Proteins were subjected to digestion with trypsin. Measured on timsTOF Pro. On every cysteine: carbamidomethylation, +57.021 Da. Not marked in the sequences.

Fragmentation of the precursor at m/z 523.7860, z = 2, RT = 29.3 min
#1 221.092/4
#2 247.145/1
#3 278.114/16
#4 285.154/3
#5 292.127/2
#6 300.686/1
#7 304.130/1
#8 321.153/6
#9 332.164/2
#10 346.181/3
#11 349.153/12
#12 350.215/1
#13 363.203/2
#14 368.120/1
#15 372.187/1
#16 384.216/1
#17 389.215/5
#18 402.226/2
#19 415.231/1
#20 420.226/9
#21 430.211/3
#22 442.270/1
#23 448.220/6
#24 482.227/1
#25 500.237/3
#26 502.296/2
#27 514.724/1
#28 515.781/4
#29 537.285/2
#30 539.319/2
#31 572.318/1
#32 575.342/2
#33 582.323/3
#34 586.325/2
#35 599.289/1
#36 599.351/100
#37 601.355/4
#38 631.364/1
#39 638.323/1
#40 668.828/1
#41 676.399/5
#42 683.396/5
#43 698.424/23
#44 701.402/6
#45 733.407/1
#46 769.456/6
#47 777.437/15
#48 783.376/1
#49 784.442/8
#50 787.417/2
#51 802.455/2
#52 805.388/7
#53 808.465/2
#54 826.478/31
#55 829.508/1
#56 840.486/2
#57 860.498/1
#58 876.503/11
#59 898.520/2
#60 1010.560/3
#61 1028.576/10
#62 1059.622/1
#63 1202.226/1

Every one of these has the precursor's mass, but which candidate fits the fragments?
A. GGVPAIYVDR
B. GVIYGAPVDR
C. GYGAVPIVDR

The answer is C. b and y ions matched: 1 for A, 1 for B and 10 for C.

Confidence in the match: 99%
Ions assigned:
b2: 221.092
b3: 278.114
internal-YGA: 292.127
b4: 349.153
y3-17: 372.187
y3: 389.215
a5: 420.226
b5-18: 430.211
b5: 448.220
y4: 502.296
y5-17: 582.323
y5: 599.351
y6: 698.424
y7: 769.456
y8-18: 808.465
y8: 826.478
Another precursor seems to contribute: GIVTTTDVIK/2 at m/z 523.81, with y5 575.342, y7 777.437, b8 787.417, y8 876.503